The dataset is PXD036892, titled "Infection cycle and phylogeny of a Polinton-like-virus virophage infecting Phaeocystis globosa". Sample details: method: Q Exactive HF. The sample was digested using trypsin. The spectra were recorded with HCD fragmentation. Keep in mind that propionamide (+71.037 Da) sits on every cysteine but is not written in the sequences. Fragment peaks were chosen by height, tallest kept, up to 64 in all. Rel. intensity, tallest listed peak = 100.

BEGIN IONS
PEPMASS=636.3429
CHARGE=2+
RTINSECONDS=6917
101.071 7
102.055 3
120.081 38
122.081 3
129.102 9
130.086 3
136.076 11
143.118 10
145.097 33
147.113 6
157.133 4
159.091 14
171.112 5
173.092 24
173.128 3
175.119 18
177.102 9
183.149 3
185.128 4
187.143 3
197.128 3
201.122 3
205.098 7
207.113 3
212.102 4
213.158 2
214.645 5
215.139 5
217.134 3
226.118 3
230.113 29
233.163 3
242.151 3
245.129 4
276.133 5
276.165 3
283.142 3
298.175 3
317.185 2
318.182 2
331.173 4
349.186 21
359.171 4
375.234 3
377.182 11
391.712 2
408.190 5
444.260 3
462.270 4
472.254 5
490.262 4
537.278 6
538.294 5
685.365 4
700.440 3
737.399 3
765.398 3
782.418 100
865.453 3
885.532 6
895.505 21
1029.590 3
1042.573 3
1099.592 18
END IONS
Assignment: TAGFLPFYVTR [0.99]
PTMs: none; Formula: C62H90N14O15; Calculated mass: 1270.6710 Da; Backbone bonds with an ion: 9 of 10; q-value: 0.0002; Neutral mass: 1270.671 Da; Order not fixed by the main ion series: T1-A2
Marked peaks: 120.081 (imm(F)), 136.076 (imm(Y)), 145.097 (a2), 173.092 (b2), 173.128 (int(VT-CO)), 175.119 (y1), 177.102 (int(GF-CO)), 201.122 (int(VT)), 205.098 (int(GF)), 212.102 (b3-H2O), 217.134 (int(PF-CO)), 230.113 (b3), 245.129 (int(PF)), 276.133 (int(AGF)), 276.165 (y2), 318.182 (int(GFL)), 349.186 (a4), 359.171 (b4-H2O), 375.234 (y3), 377.182 (b4), 391.712 (y6^2+), 408.190 (int(PFY)), 462.270 (a5), 472.254 (b5-H2O), 490.262 (b5), 538.294 (y4), 685.365 (y5), 765.398 (y6-NH3), 782.418 (y6), 895.505 (y7), 1042.573 (y8), 1099.592 (y9)